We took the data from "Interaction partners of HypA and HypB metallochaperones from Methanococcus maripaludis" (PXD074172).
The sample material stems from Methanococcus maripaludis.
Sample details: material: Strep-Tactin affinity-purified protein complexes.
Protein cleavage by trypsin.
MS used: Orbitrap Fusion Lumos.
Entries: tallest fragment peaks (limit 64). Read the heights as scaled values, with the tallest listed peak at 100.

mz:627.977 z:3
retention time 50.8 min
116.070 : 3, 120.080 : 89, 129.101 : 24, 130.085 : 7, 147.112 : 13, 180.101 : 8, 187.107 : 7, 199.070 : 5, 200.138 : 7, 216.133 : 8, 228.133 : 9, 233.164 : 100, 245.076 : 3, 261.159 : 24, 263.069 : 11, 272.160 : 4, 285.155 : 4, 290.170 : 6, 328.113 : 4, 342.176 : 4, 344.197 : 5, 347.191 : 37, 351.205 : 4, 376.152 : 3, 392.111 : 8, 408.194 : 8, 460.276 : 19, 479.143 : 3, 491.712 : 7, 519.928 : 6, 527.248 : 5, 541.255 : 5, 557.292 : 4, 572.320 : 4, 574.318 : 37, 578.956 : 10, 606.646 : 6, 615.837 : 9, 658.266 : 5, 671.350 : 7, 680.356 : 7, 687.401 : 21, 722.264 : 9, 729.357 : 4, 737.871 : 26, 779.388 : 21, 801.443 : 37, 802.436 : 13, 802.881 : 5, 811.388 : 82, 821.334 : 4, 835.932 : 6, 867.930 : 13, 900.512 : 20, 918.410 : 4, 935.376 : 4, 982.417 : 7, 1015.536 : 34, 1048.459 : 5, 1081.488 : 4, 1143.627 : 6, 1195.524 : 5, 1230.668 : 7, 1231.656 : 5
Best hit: FLM[Oxidation]DESKDVNINIGE[Methyl]K (probable, 90%)
Elemental formula: C81H132N20O29S
Calculated mass: 1880.9190 Da
Intensity explained: 89%
Bond coverage: 15 of 15
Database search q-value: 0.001
Protein's organism: Methanococcus maripaludis
Neutral mass: 1880.909 Da
Annotation:
y1	147.112
y2	290.170
y3	347.191
y4	460.276
y5	574.318
y6	687.401
y7	801.443
y8	900.512
y9	1015.536
y10	1143.627
y10++	572.320
y11	1230.668
y11++	615.837
y12++	680.356
y13++	737.871
y14++	811.388
y15++	867.930
y15+++	578.956
b2	261.159
b3	408.194
b8	982.417
b8++	491.712
b9	1081.488
b10	1195.524
y1-H2O	129.101
y1-NH3	130.085
y2-H2O	272.160
y5-NH3	557.292
y12-H2O++	671.350
y13-NH3++	729.357
y14-CH4SO++	779.388
y14-NH3++	802.881
y15-CH4SO++	835.932
b3-CH4SO	344.197
a2	233.164
p-CH4SO+++	606.646
internal NI-CO	200.138
internal SK	216.133
internal NI	228.133
internal DE	245.076
internal M[Oxidation]D	263.069
internal NIG	285.155
internal NIN	342.176
internal LM[Oxidation]D	376.152
internal M[Oxidation]DE	392.111
internal M[Oxidation]DES	479.143
imm(F)	120.080